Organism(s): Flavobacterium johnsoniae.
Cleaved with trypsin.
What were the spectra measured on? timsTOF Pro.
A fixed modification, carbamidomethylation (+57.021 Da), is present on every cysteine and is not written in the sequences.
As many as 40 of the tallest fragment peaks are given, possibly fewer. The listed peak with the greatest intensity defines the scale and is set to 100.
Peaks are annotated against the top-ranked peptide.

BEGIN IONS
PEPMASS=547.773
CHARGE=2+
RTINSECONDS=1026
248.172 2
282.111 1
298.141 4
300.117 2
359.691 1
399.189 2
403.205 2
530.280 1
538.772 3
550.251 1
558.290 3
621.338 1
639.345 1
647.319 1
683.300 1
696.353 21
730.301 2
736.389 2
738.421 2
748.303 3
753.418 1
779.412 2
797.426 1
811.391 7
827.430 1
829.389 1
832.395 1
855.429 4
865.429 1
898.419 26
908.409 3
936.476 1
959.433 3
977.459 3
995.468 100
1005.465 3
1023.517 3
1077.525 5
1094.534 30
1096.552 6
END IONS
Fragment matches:
696.353 → y6
811.391 → y7
898.419 → y8
995.468 → y9
399.189 → b4
977.459 → y9-H2O
829.389 → b8-H2O
538.772 → prec-H2O²⁺
1094.534 → prec
550.251 → int(PTSYT)
Plausible peptides:
  VPSDPTSYTK [0.90]
Cleavages seen: 4 of 9